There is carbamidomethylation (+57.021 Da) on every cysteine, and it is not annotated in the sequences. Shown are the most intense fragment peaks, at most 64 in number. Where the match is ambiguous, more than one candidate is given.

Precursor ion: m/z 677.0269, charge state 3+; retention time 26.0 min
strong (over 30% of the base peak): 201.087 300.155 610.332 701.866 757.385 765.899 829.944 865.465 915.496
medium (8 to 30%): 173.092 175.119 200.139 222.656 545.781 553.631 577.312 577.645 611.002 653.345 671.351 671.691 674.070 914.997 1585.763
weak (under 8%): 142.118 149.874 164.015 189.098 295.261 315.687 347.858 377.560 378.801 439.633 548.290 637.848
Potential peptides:
  AEVAKQEIATQTEADLRR, probability 0.90
Calculated mass: 2028.0600 Da
Mass error: -0.5 ppm
Matched intensity: 74%
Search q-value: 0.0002
Protein's organism: Synechocystis sp.
Observed mass: 2028.059 Da
Order taken from the database: E7-E13, A14-D15, L16-R17
Peak assignments: 173.092 (a2), 175.119 (y1), 200.139 (AK internal), 201.087 (b2), 222.656 (y3^2+), 300.155 (b3), 315.687 (y5^2+), 577.312 (y15^3+), 610.332 (y16^3+), 653.345 (y17^3+), 671.351 (precursor-NH3^3+), 671.691 (precursor-NH3^3+ isotope), 701.866 (y12^2+), 757.385 (y13-NH3^2+), 765.899 (y13^2+), 829.944 (y14^2+), 865.465 (y15^2+), 914.997 (y16^2+), 1585.763 (b15)

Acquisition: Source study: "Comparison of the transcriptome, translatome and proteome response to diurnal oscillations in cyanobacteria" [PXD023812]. organism=Synechocystis sp. PCC 6803 substr. GT-I. Experimental condition: strain: PCC 6803 substrain GT-I; material: cells; medium: BG-11; setting: turbidostat photobioreactor, artificial day-night light regime, 7% CO2. enzyme=trypsin. Instrument: Q Exactive HF (fragmentation by HCD).